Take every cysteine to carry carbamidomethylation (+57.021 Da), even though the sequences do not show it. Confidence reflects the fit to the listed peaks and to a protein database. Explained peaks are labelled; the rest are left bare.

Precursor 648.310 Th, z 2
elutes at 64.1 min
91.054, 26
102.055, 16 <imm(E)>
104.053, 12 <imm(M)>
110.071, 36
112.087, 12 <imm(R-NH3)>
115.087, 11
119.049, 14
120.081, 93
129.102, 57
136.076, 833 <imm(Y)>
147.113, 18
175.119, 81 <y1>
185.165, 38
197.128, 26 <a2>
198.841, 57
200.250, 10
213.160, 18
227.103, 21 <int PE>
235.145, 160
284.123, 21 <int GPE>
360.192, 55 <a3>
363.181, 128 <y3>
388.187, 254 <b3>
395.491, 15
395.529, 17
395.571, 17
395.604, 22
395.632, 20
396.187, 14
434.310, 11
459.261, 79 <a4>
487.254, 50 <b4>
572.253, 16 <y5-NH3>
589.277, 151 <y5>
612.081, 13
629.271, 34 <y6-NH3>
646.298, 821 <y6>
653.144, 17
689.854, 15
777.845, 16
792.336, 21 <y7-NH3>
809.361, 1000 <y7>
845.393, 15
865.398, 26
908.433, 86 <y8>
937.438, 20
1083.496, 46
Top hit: [-17.0265]-QLYVYGPEGMR
Posterior probability: 0.99
Also possible: nothing close
PTMs: cyclisation to pyroglutamate on the N-terminus | Intensity explained: 82% | From protein: E1 ubiquitin-activating enzyme (A0A3Q0KRK3) | Location: 52-62 | Organism: Schistosoma mansoni | Neutral mass: 1294.605 Da | Stretches of unproven order: Q1-Y3, P7-E8, G9-M10

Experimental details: The sample derives from Schistosoma mansoni. The sample: material: esophageal fragment; time: adult, 45 days after mouse infection. Digestion: trypsin.